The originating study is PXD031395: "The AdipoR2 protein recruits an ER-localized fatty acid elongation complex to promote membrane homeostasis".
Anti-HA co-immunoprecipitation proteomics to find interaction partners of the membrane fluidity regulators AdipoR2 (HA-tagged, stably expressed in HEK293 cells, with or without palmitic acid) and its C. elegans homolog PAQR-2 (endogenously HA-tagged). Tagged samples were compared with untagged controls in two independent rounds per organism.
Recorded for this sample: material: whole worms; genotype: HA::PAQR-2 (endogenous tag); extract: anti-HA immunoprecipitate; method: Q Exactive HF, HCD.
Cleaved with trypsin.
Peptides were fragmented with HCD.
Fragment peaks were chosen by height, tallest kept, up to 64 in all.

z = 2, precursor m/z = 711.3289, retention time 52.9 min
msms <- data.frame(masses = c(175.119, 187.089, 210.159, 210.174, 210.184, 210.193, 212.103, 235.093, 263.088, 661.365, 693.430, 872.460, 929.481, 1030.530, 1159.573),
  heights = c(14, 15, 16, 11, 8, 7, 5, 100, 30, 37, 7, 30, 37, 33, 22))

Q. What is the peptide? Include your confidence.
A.
#1 C[Methylthio]IETGPNPEFIR, probability 0.99

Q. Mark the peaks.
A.
- 175.119: y1
- 212.103: int. PN
- 235.093: a2
- 263.088: b2
- 661.365: y5
- 872.460: y7
- 929.481: y8
- 1030.530: y9
- 1159.573: y10

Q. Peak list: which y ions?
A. y1, y5, y7, y8, y9 and y10.

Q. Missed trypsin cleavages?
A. None were missed.